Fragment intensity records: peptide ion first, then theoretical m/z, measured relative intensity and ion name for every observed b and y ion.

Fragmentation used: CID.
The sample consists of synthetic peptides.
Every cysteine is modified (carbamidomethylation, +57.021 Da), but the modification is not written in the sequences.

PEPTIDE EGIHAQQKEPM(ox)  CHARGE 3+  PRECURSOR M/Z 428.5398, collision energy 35
(166.053; 2940) [y1+]
(254.629; 1176) [b5++]
(263.106; 9999) [y2+]
(318.659; 2351) [b6++]
(324.655; 2351) [y5++]
(382.688; 588) [b7++]
(388.684; 1764) [y6++]
(392.149; 2351) [y3+]
(446.735; 588) [b8++]
(492.732; 1764) [y8++]
(508.251; 1176) [b5+]
(511.257; 6468) [b9++]
(520.244; 8818) [y4+]
(549.274; 588) [y9++]
(559.783; 4115) [b10++]
(648.302; 8230) [y5+]

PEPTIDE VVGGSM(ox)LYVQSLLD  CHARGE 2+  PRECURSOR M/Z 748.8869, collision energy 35
(247.129; 1817) [y2+]
(256.166; 303) [b3+]
(360.213; 606) [y3+]
(447.245; 1817) [y4+]
(547.254; 1817) [b6+]
(575.304; 5454) [y5+]
(660.339; 3635) [b7+]
(674.372; 9999) [y6+]
(823.402; 6057) [b8+]
(837.435; 1817) [y7+]
(922.470; 5754) [b9+]
(950.519; 1212) [y8+]
(1050.529; 3635) [b10+]
(1137.561; 1514) [b11+]
(1250.645; 6664) [b12+]

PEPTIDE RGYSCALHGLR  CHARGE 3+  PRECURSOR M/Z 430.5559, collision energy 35
(175.119; 600) [y1+]
(232.616; 100) [b4++]
(241.645; 3999) [y4++]
(288.203; 300) [y2+]
(298.187; 1000) [y5++]
(312.632; 200) [b5++]
(333.706; 500) [y6++]
(345.224; 6601) [y3+]
(348.150; 300) [b6++]
(377.193; 300) [b3+]
(404.692; 200) [b7++]
(413.721; 100) [y7++]
(464.225; 700) [b4+]
(473.222; 1999) [b8++]
(482.283; 9999) [y4+]
(501.732; 600) [b9++]
(558.274; 500) [b10++]
(567.280; 800) [y10++]
(595.367; 2199) [y5+]
(624.256; 1300) [b5+]
(666.405; 600) [y6+]
(695.293; 5000) [b6+]
(808.377; 3601) [b7+]

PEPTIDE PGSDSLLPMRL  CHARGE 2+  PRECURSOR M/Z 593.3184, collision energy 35
(242.114; 400) [b3+]
(288.203; 200) [y2+]
(315.194; 100) [y5++]
(357.140; 3000) [b4+]
(371.736; 100) [y6++]
(419.243; 200) [y3+]
(444.173; 400) [b5+]
(516.296; 9999) [y4+]
(527.771; 1500) [b10++]
(544.792; 400) [y10++]
(557.257; 900) [b6+]
(629.380; 3300) [y5+]
(670.341; 2600) [b7+]
(742.464; 1300) [y6+]
(767.393; 300) [b8+]
(829.496; 2700) [y7+]
(898.434; 100) [b9+]
(944.523; 600) [y8+]
(1031.555; 600) [y9+]
(1054.535; 100) [b10+]
(1088.577; 700) [y10+]

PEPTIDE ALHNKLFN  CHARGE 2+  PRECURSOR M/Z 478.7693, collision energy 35
(185.128; 200) [b2+]
(261.158; 200) [y4++]
(280.129; 600) [y2+]
(322.187; 800) [b3+]
(339.208; 200) [b6++]
(386.709; 9999) [y6++]
(393.213; 800) [y3+]
(412.742; 1999) [b7++]
(436.230; 200) [b4+]
(443.251; 800) [y7++]
(521.308; 300) [y4+]
(564.325; 300) [b5+]
(635.351; 1500) [y5+]
(677.409; 600) [b6+]
(772.410; 900) [y6+]
(824.478; 1200) [b7+]

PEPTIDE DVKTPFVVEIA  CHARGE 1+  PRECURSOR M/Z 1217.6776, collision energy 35
(444.245; 200) [b4+]
(688.366; 300) [b6+]
(774.440; 2600) [y7+]
(787.435; 1200) [b7+]
(875.487; 900) [y8+]
(886.503; 2199) [b8+]
(1003.582; 1500) [y9+]
(1015.546; 3000) [b9+]
(1102.651; 3899) [y10+]
(1128.630; 9999) [b10+]

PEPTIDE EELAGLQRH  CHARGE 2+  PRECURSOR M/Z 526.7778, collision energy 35
(156.077; 1111) [y1+]
(259.092; 2469) [b2+]
(277.164; 247) [y4++]
(305.675; 1605) [y5++]
(312.178; 2346) [y2+]
(341.193; 1975) [y6++]
(372.177; 1975) [b3+]
(397.735; 6664) [y7++]
(440.236; 5429) [y3+]
(443.214; 1235) [b4+]
(449.243; 494) [b8++]
(462.257; 2098) [y8++]
(500.235; 1111) [b5+]
(553.320; 1975) [y4+]
(610.342; 9999) [y5+]
(613.319; 987) [b6+]
(681.379; 6913) [y6+]
(741.378; 370) [b7+]
(794.463; 2469) [y7+]
(897.479; 3950) [b8+]
(923.506; 247) [y8+]

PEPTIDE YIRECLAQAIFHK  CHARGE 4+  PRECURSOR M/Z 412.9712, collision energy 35
(147.113; 200) [y1+]
(216.124; 100) [y3++]
(272.666; 200) [y4++]
(277.155; 400) [b2+]
(281.653; 100) [b4++]
(284.172; 100) [y2+]
(308.184; 200) [y5++]
(361.668; 700) [b5++]
(363.195; 400) [y9+++]
(372.214; 300) [y6++]
(406.210; 100) [y10+++]
(407.732; 200) [y7++]
(418.210; 100) [b6++]
(431.240; 1999) [y3+]
(433.256; 200) [b3+]
(453.729; 400) [b7++]
(458.243; 9999) [y11+++]
(464.274; 500) [y8++]
(495.938; 4499) [y12+++]
(501.591; 200) [b12+++]
(517.758; 600) [b8++]
(544.324; 1100) [y4+]
(553.277; 800) [b9++]
(562.298; 1400) [b4+]
(609.819; 200) [b10++]
(615.361; 800) [y5+]
(722.329; 200) [b5+]
(743.420; 300) [y6+]